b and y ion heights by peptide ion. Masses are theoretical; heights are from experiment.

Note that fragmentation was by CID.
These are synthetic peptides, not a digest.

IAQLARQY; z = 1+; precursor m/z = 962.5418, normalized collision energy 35
310.140 14 y2
313.187 177 b3
426.271 83 b4
466.241 55 y3
497.308 130 b5
537.278 68 y4
650.362 105 y5
653.409 999 b6
778.421 63 y6
781.468 498 b7
849.458 39 y7

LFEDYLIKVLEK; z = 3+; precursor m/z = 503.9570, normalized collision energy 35
147.113 1 y1
195.123 1 y3²⁺
261.160 62 b2
276.155 1 y2
308.705 1 y5²⁺
365.247 3 y6²⁺
389.239 3 y3
390.202 6 b3
421.789 3 y7²⁺
488.308 10 y4
511.781 1 b8²⁺
560.834 34 y9²⁺
561.316 22 b9²⁺
616.403 62 y5
625.356 999 y10²⁺
668.293 2 b5
682.379 2 b11²⁺
698.890 390 y11²⁺
729.487 14 y6
781.377 4 b6
842.571 4 y7
894.461 2 b7
1005.634 1 y8
1022.556 1 b8
1120.661 1 y9
1121.624 1 b9
1234.708 1 b10

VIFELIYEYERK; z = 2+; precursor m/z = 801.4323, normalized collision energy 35
303.214 98 y2
360.228 28 b3
432.257 36 y3
444.217 20 y6²⁺
489.271 162 b4
557.301 95 y8²⁺
595.320 280 y4
602.355 237 b5
621.822 47 y9²⁺
695.356 816 y10²⁺
715.439 129 b6
724.362 296 y5
751.898 125 y11²⁺
878.502 52 b7
887.426 999 y6
1000.510 557 y7
1007.545 69 b8
1113.594 270 y8
1170.608 41 b9
1242.636 115 y9
1299.651 24 b10
1389.705 223 y10
1455.752 67 b11
1502.789 2 y11

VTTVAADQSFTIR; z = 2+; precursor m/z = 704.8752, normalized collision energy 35
201.123 12 b2
288.203 84 y2
302.171 24 b3
389.251 438 y3
401.239 102 b4
433.722 1 y7²⁺
472.277 143 b5
504.759 20 y9²⁺
536.319 352 y4
543.314 100 b6
554.293 47 y10²⁺
604.817 391 y11²⁺
623.351 421 y5
655.341 80 y12²⁺
658.341 133 b7
751.410 290 y6
786.399 179 b8
866.437 722 y7
873.431 174 b9
937.474 951 y8
1008.511 999 y9
1020.500 184 b10
1107.579 131 y10
1121.547 79 b11
1208.627 105 y11
1234.631 100 b12

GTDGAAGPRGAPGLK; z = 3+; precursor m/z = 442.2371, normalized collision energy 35
147.113 11 y1
159.076 57 b2
159.113 57 y3²⁺
243.158 5 y5²⁺
260.197 4 y2
274.103 10 b3
317.218 7 y3
331.125 34 b4
392.191 9 b9²⁺
398.245 27 y8²⁺
402.162 23 b5
414.271 25 y4
420.702 46 b10²⁺
426.756 151 y9²⁺
456.220 9 b11²⁺
462.275 144 y10²⁺
473.199 14 b6
485.308 9 y5
497.793 60 y11²⁺
526.304 252 y12²⁺
530.221 13 b7
542.330 24 y6
583.817 999 y13²⁺
589.799 141 b14²⁺
627.273 5 b8
634.341 5 y14²⁺
698.431 7 y7
783.374 1 b9
795.484 2 y8
852.505 1 y9
911.433 1 b11
923.542 1 y10
1051.601 1 y12
1065.507 1 b13

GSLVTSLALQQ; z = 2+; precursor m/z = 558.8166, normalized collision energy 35
258.145 160 b3
275.135 233 y2
357.213 227 b4
388.219 309 y3
458.261 281 b5
459.256 999 y4
545.293 113 b6
572.340 125 y5
658.377 761 b7
659.372 565 y6
729.414 293 b8
760.420 606 y7
842.498 431 b9
859.488 45 y8
970.557 289 b10
972.572 12 y9
1059.604 1 y10

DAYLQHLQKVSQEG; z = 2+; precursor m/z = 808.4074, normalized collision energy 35
333.140 65 y3
350.135 250 b3
388.201 3 y7²⁺
420.173 222 y4
421.214 53 b7²⁺
463.219 133 b4
485.243 6 b8²⁺
513.272 47 y9²⁺
519.241 96 y5
549.291 66 b9²⁺
577.302 22 y10²⁺
591.277 70 b5
598.825 116 b10²⁺
633.844 147 y11²⁺
642.341 132 b11²⁺
647.336 441 y6
706.370 521 b12²⁺
715.375 279 y12²⁺
728.336 304 b6
750.894 483 y13²⁺
770.891 999 b13²⁺
775.394 240 y7
841.420 461 b7
888.479 313 y8
969.479 884 b8
1025.537 515 y9
1097.574 311 b9
1153.596 106 y10
1196.642 452 b10
1266.680 110 y11
1283.674 192 b11
1411.733 12 b12
1429.743 4 y12
1500.781 1 y13

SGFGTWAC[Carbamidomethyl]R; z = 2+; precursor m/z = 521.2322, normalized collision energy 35
175.119 81 y1
292.129 211 b3
296.637 3 y4²⁺
335.150 315 y2
347.160 19 y5²⁺
349.151 146 b4
375.671 9 y6²⁺
406.187 617 y3
449.205 841 y7²⁺
450.198 335 b5
477.716 87 y8²⁺
592.266 985 y4
636.278 191 b6
693.314 375 y5
707.315 90 b7
750.335 999 y6
867.345 93 b8
897.404 55 y7
954.425 3 y8